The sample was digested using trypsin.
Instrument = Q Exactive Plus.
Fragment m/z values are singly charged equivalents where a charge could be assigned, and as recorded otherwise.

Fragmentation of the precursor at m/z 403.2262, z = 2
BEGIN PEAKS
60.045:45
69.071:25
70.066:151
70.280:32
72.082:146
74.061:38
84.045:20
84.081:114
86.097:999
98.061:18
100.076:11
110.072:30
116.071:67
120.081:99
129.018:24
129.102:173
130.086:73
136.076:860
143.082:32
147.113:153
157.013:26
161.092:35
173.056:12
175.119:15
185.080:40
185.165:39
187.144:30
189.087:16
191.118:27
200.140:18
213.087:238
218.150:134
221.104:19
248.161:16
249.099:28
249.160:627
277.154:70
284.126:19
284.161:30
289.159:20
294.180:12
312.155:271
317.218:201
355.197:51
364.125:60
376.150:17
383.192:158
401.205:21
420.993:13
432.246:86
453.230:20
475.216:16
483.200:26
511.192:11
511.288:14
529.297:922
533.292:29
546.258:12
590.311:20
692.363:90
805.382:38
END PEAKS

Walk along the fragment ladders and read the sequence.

Precursor m/z = 403.2262, charge = 2+, neutral mass = 804.438 Da.

The y ladder begins at 19.018 (water plus a proton) and is read from the C-terminus:
y1 147.113: +128.095 = K
y2 218.150: +71.037 = A
y3 317.218: +99.068 = V
y4 432.246: +115.028 = D
y5 529.297: +97.051 = P
y6 692.363: +163.066 = Y
MH+ minus the last y ion: 113.08 = L/I

For the matched peptide, IYPDVAK, the calculated mass is 804.438 Da. The mass differences alone cannot distinguish L from I.

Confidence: confident
Assigned peaks: 70.07 is imm P | 72.08 is imm V | 84.08 is imm K-NH3 | 86.10 is imm L/I | 129.10 is y1-H2O | 130.09 is y1-NH3 | 136.08 is imm Y | 147.11 is y1 | 200.14 is y2-H2O | 213.09 is internal-PD | 218.15 is y2 | 249.16 is a2 | 277.15 is b2 | 312.16 is internal-PDV | 317.22 is y3 | 376.15 is internal-YPD | 383.19 is internal-PDVA | 432.25 is y4 | 475.22 is internal-YPDV | 511.29 is y5-H2O | 529.30 is y5 | 692.36 is y6